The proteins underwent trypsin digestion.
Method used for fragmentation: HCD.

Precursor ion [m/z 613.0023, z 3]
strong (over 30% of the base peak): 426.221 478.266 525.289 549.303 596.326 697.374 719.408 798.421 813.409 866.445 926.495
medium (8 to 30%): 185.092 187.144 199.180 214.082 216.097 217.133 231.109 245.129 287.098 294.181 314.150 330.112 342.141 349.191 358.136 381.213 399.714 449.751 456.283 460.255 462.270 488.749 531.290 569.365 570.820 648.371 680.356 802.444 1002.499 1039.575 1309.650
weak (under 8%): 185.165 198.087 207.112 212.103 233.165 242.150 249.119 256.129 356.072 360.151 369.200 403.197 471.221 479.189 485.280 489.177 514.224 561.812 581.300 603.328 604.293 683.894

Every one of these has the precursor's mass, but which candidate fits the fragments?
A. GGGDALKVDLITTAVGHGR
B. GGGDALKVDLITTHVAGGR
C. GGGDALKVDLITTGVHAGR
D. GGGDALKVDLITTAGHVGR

A fits best.

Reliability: near certain, 99%
Fragment assignments: 287.098 b4, 349.191 y7^2, 358.136 b5, 369.200 y3, 399.714 y8^2, 426.221 y4, 456.283 internal LKVD, 471.221 b6, 525.289 y5, 561.812 b12-H2O^2, 570.820 b12^2, 581.300 b7-H2O, 596.326 y6, 683.894 y13^2, 697.374 y7, 798.421 y8, 813.409 b9, 926.495 b10, 1039.575 b11